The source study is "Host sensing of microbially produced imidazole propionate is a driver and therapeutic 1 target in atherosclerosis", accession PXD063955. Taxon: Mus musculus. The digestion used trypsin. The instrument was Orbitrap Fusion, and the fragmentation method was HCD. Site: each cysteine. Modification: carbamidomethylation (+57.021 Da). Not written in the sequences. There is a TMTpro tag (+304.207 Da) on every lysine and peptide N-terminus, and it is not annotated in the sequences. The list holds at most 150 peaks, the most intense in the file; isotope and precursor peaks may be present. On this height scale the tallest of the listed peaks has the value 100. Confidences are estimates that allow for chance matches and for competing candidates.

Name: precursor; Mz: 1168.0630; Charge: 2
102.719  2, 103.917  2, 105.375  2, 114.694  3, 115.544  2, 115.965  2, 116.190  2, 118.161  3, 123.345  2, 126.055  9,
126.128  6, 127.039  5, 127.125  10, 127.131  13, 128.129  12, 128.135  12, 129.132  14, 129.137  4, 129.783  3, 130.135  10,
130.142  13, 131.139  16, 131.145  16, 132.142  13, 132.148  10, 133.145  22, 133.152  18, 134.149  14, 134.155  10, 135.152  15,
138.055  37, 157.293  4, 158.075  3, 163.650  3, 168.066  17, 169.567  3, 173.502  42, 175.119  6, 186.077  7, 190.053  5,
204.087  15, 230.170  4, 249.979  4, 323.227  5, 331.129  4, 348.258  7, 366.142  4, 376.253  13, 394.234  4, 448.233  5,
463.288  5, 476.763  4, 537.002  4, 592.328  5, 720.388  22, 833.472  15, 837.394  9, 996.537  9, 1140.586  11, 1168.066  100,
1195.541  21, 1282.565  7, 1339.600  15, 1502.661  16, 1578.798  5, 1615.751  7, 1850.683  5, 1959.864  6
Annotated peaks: 126.128: tag reporter, 127.125: tag reporter, 127.131: tag reporter, 128.129: tag reporter, 128.135: tag reporter, 129.132: tag reporter, 129.137: tag reporter, 130.135: tag reporter, 130.142: tag reporter, 131.139: tag reporter, 131.145: tag reporter, 132.142: tag reporter, 132.148: tag reporter, 133.145: tag reporter, 133.152: tag reporter, 134.149: tag reporter, 134.155: tag reporter, 135.152: tag reporter, 175.119: y1, 348.258: a1, 376.253: b1, 448.233: y3, 463.288: b2, 592.328: b3, 720.388: b4, 833.472: b5, 837.394: y6, 996.537: b6, 1140.586: b8, 1168.066: prec^2, 1195.541: y10, 1282.565: y11, 1339.600: y12, 1502.661: y13, 1615.751: y14, 1959.864: y17
First choice: ASEQIYGSPSSSPYECLR
How sure: 99%
Mods: only the fixed ones
Molecular formula: C94[13C]7H156N24[15N]2O35S
Calculated mass: 2334.1123 Da
Precursor error: -0.4 ppm
Share of listed intensity explained: 70%
Protein match: Dynactin subunit 1 (Dctn1, O08788)
Taxon: Mus musculus
Neutral mass: 2334.111 Da